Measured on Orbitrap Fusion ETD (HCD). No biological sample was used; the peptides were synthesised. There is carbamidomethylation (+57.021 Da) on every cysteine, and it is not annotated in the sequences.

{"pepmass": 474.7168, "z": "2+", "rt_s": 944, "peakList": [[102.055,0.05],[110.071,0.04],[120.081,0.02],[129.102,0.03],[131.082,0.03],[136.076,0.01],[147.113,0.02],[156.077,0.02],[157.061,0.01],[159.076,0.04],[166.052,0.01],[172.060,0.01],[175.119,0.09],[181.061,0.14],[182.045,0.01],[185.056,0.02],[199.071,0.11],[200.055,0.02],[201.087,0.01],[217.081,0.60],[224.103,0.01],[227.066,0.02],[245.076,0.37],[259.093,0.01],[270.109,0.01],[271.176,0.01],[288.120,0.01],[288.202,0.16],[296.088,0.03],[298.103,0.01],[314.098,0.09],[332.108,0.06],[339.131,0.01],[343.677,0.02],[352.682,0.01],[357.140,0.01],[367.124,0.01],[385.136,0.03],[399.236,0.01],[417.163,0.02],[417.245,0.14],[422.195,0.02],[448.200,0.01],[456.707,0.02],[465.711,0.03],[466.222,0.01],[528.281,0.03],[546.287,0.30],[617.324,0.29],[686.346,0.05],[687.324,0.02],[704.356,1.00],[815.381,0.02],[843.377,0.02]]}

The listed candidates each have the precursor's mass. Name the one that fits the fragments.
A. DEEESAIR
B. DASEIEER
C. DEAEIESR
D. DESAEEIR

The answer is D.

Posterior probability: 99%
Peak annotations:
E immonium	102.06
SA-CO internal	131.08
SA internal	159.08
y1	175.12
AE internal	201.09
a2	217.08
b2-H2O	227.07
b2	245.08
EE internal	259.09
ESA-H2O internal	270.11
y2-NH3	271.18
ESA internal	288.12
y2	288.20
b3-H2O	314.10
b3	332.11
y6-H2O++	343.68
y6++	352.68
b4-H2O	385.14
y3-H2O	399.24
ESAE internal	417.16
y3	417.25
prec-H2O++	465.71
y4-H2O	528.28
y4	546.29
y5	617.32
y6-H2O	686.35
y6-NH3	687.32
y6	704.36
y7-H2O	815.38